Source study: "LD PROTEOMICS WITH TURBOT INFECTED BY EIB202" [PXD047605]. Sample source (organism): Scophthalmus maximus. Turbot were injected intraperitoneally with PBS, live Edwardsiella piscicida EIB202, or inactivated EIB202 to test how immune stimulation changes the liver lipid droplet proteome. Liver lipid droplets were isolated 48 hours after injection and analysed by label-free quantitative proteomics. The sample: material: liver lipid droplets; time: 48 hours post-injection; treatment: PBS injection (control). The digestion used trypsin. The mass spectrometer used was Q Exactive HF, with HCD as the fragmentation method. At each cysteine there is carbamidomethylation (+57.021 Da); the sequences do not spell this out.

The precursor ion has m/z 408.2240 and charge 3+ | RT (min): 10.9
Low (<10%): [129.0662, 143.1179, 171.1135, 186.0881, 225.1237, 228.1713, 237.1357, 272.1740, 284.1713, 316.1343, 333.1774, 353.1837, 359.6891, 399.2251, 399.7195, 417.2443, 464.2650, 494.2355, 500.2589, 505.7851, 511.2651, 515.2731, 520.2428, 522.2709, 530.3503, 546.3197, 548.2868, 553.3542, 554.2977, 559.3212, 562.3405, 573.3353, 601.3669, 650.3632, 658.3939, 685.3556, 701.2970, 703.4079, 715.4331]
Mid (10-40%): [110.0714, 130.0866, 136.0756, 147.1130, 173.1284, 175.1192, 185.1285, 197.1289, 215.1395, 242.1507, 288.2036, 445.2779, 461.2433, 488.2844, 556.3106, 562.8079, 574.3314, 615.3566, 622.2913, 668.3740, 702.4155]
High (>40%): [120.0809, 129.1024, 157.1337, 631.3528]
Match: VHEQQLAEIR
How sure: very high
Modifications: none
Molecular formula: C52H87N17O17
Monoisotopic mass: 1221.6466 Da
Precursor mass error: +2.9 ppm
Share of listed intensity explained: 16%
Cleavages seen: 7 of 9
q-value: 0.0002
Assignments:
m/z 110.0714: imm H
m/z 488.2844: y4
m/z 175.1192: y1
m/z 288.2036: y2
m/z 622.2913: b5
m/z 417.2443: y3
m/z 494.2355: b4
m/z 237.1357: b2
m/z 601.3669: y5